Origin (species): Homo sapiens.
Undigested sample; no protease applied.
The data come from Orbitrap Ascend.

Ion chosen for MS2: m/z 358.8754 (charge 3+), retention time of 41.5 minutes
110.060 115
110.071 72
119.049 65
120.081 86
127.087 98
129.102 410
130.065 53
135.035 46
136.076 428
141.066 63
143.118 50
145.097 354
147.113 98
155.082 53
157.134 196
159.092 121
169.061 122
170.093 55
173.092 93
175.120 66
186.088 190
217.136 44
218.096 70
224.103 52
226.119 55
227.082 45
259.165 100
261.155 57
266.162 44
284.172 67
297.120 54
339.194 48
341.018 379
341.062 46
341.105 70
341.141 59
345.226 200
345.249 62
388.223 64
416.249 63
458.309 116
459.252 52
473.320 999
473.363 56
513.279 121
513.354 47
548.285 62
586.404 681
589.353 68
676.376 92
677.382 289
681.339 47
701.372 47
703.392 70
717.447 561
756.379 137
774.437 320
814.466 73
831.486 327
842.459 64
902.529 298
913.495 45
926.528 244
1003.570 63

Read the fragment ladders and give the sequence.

Charge 3+ and m/z 358.8754 put the neutral mass of the precursor at 1073.604 Da.

y series, read from the C-terminus, starting from water plus a proton (19.018):
y1 147.113: +128.095 = K
y? 473.320: +326.207 = a gap, not read here
y? 586.404: +113.084 = L/I
y? 717.447: +131.043 = M
y? 831.486: +114.039 = N
y? 902.529: +71.043 = A
y? 1003.570: +101.041 = T
Taking the last y ion from MH+ leaves 71.04 = A

Reading, N- to C-terminus: ATANML{326.207}K (unresolved stretches are given as masses). L = Leu or Ile.

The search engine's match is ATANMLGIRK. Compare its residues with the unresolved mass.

326.207 Da is GIR, whose residues add up to 326.207.
The whole peptide comes to 1073.602 Da, against 1073.604 measured.

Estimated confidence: 0.99
Explained peaks: 473.32 [y4] | 586.40 [y5] | 717.45 [y6] | 129.10 [y1-H2O] | 145.10 [a2] | 831.49 [y7] | 902.53 [y8] | 186.09 [internal AN] | 147.11 [y1] | 173.09 [b2] | 814.47 [y7-NH3] | 416.25 [y7++] | 1003.57 [y9] | 341.14 [b4-NH3] | 226.12 [b3-H2O] | 155.08 [b2-H2O]